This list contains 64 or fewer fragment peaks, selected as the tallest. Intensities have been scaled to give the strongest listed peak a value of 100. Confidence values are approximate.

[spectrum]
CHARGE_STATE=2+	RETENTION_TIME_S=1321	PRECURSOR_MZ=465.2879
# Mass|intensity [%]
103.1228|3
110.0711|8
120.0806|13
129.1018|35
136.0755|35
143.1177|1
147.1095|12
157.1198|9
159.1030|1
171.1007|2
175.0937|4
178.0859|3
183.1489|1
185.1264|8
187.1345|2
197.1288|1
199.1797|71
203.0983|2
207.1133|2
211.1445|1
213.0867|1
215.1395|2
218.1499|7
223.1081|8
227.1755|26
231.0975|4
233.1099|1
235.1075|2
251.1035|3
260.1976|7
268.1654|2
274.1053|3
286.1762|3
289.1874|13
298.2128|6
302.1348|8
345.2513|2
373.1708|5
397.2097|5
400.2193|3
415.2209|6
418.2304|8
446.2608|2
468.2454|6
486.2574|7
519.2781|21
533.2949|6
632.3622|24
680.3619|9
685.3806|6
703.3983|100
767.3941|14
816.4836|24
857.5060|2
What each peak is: {"y1-18": 129.1018, "LT-18 internal": 197.1288, "a2": 199.1797, "TE-18 internal": 213.0867, "LT internal": 215.1395, "y2": 218.1499, "b2": 227.1755, "TE internal": 231.0975, "ALT-18 internal": 268.1654, "ALT internal": 286.1762, "y3": 289.1874, "b3": 298.2128, "TEA internal": 302.1348, "TEAA internal": 373.1708, "y4-18": 400.2193, "ALTE internal": 415.2209, "y4": 418.2304, "y5": 519.2781, "y6": 632.3622, "y7": 703.3983, "y8": 816.4836}
Possible sequences:
1. LLALTEAAK: near certain
Modifications: none
Formula: C42H76N10O13
Cleavages seen: 7 of 8
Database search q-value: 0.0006
Residues whose order the peaks leave open: A8-K9
Probably co-isolated: YSFSADLK (2+, m/z 465.73): b2 251.1035, y2 260.1976, y4 446.2608, y5 533.2949, y6 680.3619, y7 767.3941

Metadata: Proteolytic enzyme: trypsin.